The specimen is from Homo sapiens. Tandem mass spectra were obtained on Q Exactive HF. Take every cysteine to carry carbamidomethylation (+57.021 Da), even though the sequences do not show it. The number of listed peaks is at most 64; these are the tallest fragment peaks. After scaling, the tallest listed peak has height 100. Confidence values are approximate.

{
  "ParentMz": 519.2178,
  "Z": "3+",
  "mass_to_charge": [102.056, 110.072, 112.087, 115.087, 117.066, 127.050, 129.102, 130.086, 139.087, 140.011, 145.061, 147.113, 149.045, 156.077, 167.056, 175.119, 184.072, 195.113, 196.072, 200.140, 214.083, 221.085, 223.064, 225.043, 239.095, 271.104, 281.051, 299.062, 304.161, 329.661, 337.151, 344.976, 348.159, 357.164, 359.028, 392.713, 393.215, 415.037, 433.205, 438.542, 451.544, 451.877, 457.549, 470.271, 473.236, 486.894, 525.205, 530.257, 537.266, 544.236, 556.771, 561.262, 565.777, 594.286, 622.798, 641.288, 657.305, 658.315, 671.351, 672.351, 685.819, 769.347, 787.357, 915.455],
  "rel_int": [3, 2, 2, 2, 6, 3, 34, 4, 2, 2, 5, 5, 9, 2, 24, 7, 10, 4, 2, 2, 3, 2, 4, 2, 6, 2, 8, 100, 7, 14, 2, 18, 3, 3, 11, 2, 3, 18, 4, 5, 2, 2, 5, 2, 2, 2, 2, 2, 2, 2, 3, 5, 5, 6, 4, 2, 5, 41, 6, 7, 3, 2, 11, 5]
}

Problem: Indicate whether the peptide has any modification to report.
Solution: Yes, it carries phosphorylation on S3.

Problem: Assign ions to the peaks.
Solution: 175.119 (y1); 304.161 (y2); 433.205 (y3); 561.262 (y4); 658.315 (y5); 329.661 (y5(2+)); 787.357 (y6); 915.455 (y7); 537.266 (y9(2+)); 565.777 (y10(2+)); 594.286 (y11(2+)); 622.798 (y12(2+)); 145.061 (b2); 544.236 (y4-17); 641.288 (y5-17); 769.347 (y6-18); 556.771 (y10-18(2+)); 657.305 (y13-98(2+)); 685.819 (y14-98(2+)); 127.050 (b2-18); 214.083 (b3-98); 271.104 (b4-98); 117.066 (a2); 102.056 (imm(E)); 112.087 (imm(R-17))

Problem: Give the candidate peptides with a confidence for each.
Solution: SGS(+79.97)GGGSAKEPQEER
Estimated probability: 98%
Alternatives: nothing close